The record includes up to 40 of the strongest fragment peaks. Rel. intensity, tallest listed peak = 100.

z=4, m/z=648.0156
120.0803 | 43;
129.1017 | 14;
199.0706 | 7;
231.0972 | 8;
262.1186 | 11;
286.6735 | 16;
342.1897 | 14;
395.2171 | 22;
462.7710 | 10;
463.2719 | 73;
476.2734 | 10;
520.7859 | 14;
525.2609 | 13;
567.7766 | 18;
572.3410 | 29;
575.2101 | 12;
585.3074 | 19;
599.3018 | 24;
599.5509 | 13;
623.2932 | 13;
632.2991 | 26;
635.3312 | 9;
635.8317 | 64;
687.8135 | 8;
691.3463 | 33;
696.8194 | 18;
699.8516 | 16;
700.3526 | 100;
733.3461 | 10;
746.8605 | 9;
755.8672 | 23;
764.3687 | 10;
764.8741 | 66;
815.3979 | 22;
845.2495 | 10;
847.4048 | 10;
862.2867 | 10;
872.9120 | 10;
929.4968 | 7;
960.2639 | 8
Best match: FNDS(ph)EGDDTEETEDYR(+10)QFR(+10)K(+8) (secure, 99%)
Modified residues: phosphorylation on S4, a heavy SILAC label on R16, a heavy SILAC label on R19 and a heavy SILAC label on K20
Chemical formula: C85[13C]18H150N19[15N]10O46P
Monoisotopic mass: 2588.0335 Da
Error: -0.1 ppm
Share of listed intensity explained: 61%
Backbone bonds with an ion: 9 of 19
Neutral mass: 2588.033 Da
Labelled peaks:
120.0803 | 43 "imm. F";
129.1017 | 14 "?";
199.0706 | 7 "?";
231.0972 | 8 "internal TE";
262.1186 | 11 "b2";
286.6735 | 16 "?";
342.1897 | 14 "?";
395.2171 | 22 "?";
462.7710 | 10 "?";
463.2719 | 73 "y6 2+";
476.2734 | 10 "?";
520.7859 | 14 "y7 2+";
525.2609 | 13 "?";
567.7766 | 18 "?";
572.3410 | 29 "?";
575.2101 | 12 "b5-H3PO4";
585.3074 | 19 "y8 2+";
599.3018 | 24 "?";
599.5509 | 13 "?";
623.2932 | 13 "?";
632.2991 | 26 "?";
635.3312 | 9 "?";
635.8317 | 64 "y9 2+";
687.8135 | 8 "?";
691.3463 | 33 "y10-H2O 2+";
696.8194 | 18 "?";
699.8516 | 16 "?";
700.3526 | 100 "y10 2+";
733.3461 | 10 "?";
746.8605 | 9 "?";
755.8672 | 23 "y11-H2O 2+";
764.3687 | 10 "?";
764.8741 | 66 "y11 2+";
815.3979 | 22 "y12 2+";
845.2495 | 10 "?";
847.4048 | 10 "?";
862.2867 | 10 "b8-H3PO4";
872.9120 | 10 "y13 2+";
929.4968 | 7 "?";
960.2639 | 8 "b8"

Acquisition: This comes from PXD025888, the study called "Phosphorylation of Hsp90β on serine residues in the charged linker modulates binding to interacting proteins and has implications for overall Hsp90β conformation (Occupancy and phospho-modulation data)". The biological material was derived from Homo sapiens. For these measurements the instrument was Orbitrap Fusion.